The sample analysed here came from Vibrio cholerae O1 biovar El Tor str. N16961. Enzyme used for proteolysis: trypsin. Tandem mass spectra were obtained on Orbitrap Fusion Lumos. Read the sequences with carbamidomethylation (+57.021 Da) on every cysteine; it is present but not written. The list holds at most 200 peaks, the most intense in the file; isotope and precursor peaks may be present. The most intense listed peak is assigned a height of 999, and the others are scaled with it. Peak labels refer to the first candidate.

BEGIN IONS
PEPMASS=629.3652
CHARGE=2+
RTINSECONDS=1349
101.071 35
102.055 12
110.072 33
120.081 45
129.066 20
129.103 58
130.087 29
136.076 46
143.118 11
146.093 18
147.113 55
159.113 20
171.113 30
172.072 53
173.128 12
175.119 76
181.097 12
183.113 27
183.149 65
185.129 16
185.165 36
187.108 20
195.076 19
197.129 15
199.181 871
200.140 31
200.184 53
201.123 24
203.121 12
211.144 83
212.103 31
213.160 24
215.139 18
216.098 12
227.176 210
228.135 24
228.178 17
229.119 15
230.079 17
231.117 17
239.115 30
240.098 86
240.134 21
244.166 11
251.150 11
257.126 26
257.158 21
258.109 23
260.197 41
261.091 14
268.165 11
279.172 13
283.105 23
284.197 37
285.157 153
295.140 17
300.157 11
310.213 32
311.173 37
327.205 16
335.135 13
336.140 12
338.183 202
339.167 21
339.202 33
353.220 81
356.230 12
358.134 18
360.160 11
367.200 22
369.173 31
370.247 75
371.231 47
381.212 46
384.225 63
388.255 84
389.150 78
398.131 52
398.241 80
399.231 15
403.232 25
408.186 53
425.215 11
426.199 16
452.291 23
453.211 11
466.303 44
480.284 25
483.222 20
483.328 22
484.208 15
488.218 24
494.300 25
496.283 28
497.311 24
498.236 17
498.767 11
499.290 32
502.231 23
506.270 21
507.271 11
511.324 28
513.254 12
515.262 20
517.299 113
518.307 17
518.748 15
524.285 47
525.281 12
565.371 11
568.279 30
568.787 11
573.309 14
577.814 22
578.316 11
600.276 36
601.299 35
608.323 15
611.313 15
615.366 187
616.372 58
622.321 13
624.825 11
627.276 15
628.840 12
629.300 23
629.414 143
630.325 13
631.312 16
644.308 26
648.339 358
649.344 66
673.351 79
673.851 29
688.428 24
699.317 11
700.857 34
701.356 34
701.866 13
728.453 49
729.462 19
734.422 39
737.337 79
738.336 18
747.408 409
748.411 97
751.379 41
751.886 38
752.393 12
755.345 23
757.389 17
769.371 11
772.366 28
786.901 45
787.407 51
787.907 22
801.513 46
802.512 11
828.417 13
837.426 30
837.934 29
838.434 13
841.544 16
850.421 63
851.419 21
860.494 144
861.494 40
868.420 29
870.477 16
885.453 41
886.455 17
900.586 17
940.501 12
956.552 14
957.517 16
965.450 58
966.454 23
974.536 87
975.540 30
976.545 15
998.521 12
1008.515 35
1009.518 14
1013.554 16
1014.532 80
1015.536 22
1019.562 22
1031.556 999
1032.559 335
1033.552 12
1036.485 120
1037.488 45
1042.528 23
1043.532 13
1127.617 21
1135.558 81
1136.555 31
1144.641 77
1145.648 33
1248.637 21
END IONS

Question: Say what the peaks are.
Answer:
147.11  y1
260.20  y2
388.26  y3
517.30  y4
648.34  y5
747.41  y6
860.49  y7
974.54  y8
1031.56  y9
1144.64  y10
227.18  b2
284.20  b3
398.24  b4
511.32  b5
870.48  b8
129.10  y1-H2O
130.09  y1-NH3
370.25  y3-H2O
371.23  y3-NH3
499.29  y4-H2O
631.31  y5-NH3
957.52  y8-NH3
1013.55  y9-H2O
1014.53  y9-NH3
1127.62  y10-NH3
381.21  b4-NH3
494.30  b5-NH3
199.18  a2
483.33  a5
143.12  IG-CO internal
171.11  IG internal
172.07  GN internal
185.17  LV-CO internal
200.14  NL-CO internal
203.12  VM-CO internal
213.16  LV internal
228.14  NL internal
231.12  VM internal
240.10  EQ-H2O internal
258.11  EQ internal
261.09  ME internal
285.16  IGN internal
327.21  NLV internal
360.16  VME internal
384.23  GNLV internal
389.15  MEQ internal
488.22  VMEQ internal
502.23  MEQL internal
101.07  imm Q
102.06  imm E
200.18  a2 iso1
228.18  b2 iso1
518.31  y4 iso1
649.34  y5 iso1
748.41  y6 iso1
861.49  y7 iso1
975.54  y8 iso1
976.55  y8 iso2
1015.54  y9-NH3 iso1
1032.56  y9 iso1
1145.65  y10 iso1

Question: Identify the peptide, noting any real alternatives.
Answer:
  LIGNLVMEQLK [0.99]

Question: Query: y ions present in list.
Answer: y1, y2, y3, y4, y5, y6, y7, y8, y9 and y10.

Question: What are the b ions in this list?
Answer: b2, b3, b4, b5 and b8.